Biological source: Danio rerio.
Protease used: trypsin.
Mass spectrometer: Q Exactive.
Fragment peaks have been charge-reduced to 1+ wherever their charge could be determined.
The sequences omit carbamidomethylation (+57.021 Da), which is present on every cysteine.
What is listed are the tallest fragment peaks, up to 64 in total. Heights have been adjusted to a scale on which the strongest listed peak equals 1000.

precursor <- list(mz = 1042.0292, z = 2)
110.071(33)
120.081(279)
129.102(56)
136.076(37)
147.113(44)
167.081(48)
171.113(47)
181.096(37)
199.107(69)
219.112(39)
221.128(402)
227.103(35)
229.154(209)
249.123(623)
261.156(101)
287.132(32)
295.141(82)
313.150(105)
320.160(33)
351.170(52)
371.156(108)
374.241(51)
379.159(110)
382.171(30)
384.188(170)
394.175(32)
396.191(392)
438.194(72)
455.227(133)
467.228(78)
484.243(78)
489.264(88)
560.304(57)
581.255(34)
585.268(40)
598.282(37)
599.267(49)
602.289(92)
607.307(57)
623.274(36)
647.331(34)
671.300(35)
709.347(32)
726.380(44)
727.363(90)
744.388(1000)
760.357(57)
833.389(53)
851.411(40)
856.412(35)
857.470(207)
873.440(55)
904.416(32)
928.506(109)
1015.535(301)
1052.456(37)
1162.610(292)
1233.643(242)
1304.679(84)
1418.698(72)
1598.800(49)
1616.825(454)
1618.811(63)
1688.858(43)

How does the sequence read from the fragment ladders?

The precursor appears at m/z 1042.0292 with charge 2+; its neutral mass is 2082.044 Da.

With water plus a proton (19.018) as the starting point, the y ladder from the C-terminus reads:
y1 147.113: +128.095 = K
y2 261.156: +114.043 = N
y3 374.241: +113.085 = L/I
y4 489.264: +115.023 = D
y5 560.304: +71.040 = A
y6 647.331: +87.027 = S
y7 744.388: +97.057 = P
y8 857.470: +113.082 = L/I
y9 928.506: +71.036 = A
y10 1015.535: +87.029 = S
y11 1162.610: +147.075 = F
y12 1233.643: +71.033 = A
y13 1304.679: +71.036 = A
y? 1616.825: +312.146 = an unread stretch
The last y ion falls 466.23 short of MH+, which corresponds to an unread stretch

From a start of one proton (1.007), the b ions read from the N-terminal end:
b2 249.123: +248.116 = possibly F + T
b3 396.191: +147.068 = F
b4 467.228: +71.037 = A

Together the steps give {248.116}FA{312.146}AAFSALPSADLNK, with each open stretch written as its mass. Leu and Ile weigh the same, so both are written L.

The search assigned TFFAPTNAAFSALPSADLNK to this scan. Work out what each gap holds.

TF weighs 248.116, for the gap of 248.116.
PTN weighs 312.143, for the gap of 312.146.
Peptide mass: 2082.042 Da (calculated).

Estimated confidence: 99%
Assigned peaks: imm(F) = 120.081, y1-H2O = 129.102, y1 = 147.113, int. PT-CO = 171.113, int. PT-H2O = 181.096, int. PT = 199.107, int. FA = 219.112, a2 = 221.128, b2 = 249.123, y2 = 261.156, int. TNA = 287.132, int. FF = 295.141, int. PTN = 313.150, int. PSAD = 371.156, y3 = 374.241, int. APTN = 384.188, b3 = 396.191, int. PTNAA = 455.227, b4 = 467.228, int. PSADL = 484.243, y4 = 489.264, y5 = 560.304, int. PSADLN = 598.282, int. PTNAAF = 602.289, y6 = 647.331, y7-H2O = 726.380, y7-NH3 = 727.363, y7 = 744.388, b8-NH3 = 833.389, y8 = 857.470, b9-NH3 = 904.416, y9 = 928.506, y10 = 1015.535, y11 = 1162.610, y12 = 1233.643, y13 = 1304.679, b14-H2O = 1418.698, y16-H2O = 1598.800, y16 = 1616.825